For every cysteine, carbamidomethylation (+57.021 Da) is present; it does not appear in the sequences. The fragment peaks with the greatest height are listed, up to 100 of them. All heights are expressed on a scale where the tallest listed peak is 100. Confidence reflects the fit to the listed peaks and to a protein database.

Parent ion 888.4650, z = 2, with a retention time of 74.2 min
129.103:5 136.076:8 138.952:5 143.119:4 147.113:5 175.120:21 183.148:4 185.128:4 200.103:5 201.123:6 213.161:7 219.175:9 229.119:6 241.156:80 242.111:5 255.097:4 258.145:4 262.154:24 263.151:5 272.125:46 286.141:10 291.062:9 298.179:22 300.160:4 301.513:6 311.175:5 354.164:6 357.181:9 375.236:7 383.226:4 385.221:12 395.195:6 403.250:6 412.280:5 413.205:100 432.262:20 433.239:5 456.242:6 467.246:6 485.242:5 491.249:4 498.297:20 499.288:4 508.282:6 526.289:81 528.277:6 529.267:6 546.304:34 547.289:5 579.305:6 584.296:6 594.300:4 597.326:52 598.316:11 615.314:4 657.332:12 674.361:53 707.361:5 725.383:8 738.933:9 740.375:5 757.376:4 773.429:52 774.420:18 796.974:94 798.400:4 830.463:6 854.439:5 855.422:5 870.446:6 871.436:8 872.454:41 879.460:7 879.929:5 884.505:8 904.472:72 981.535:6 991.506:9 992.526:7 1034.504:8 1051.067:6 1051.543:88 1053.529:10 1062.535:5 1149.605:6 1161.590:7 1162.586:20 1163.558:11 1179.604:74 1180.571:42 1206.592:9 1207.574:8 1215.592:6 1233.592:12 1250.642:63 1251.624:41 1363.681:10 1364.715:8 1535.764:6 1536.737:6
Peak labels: 175.120 -> y1, 185.128 -> LA internal, 200.103 -> AQ internal, 201.123 -> LS internal, 213.161 -> a2, 229.119 -> DL internal, 241.156 -> b2, 258.145 -> GLS internal, 262.154 -> y2, 272.125 -> VGD internal, 286.141 -> GDL internal, 298.179 -> b3, 357.181 -> GDLA internal, 375.236 -> y3, 395.195 -> b4-H2O, 413.205 -> b4, 432.262 -> y4, 498.297 -> a5, 508.282 -> b5-H2O, 526.289 -> b5, 529.267 -> y5-NH3, 546.304 -> y5, 597.326 -> b6, 657.332 -> y6-NH3, 674.361 -> y6, 725.383 -> b7, 773.429 -> y7, 854.439 -> b8-H2O, 855.422 -> b8-NH3, 872.454 -> b8, 879.460 -> precursor-H2O²⁺, 904.472 -> y8, 1034.504 -> y9-NH3, 1051.543 -> y9, 1161.590 -> y10-H2O, 1162.586 -> y10-NH3, 1179.604 -> y10, 1233.592 -> y11-NH3, 1250.642 -> y11, 1535.764 -> y14
Best match: (fo)-IVGDLAQFMVQNGLSR
Confidence: good, 85%
Competing matches: other [speculative, 15%]
Elemental formula: C77H126N22O24S
Calculated mass: 1774.9036 Da
Mass error: +6.7 ppm
Backbone bonds with an ion: 14 of 15
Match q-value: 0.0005
From protein: Pyruvate carboxylase, mitochondrial (PC, P11498)
Species: Homo sapiens
Order not shown by the fragments: I1-V2

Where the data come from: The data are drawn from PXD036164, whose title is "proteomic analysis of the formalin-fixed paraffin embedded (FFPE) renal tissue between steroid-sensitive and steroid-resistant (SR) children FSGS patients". Organism: Homo sapiens. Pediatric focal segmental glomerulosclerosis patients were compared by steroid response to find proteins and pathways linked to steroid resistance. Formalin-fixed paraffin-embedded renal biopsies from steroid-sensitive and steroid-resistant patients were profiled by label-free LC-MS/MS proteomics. Recorded for this sample: material: kidney biopsy, formalin-fixed paraffin-embedded; clinical group: focal segmental glomerulosclerosis (children). The sample was digested using trypsin. Acquired on Q Exactive HF with HCD.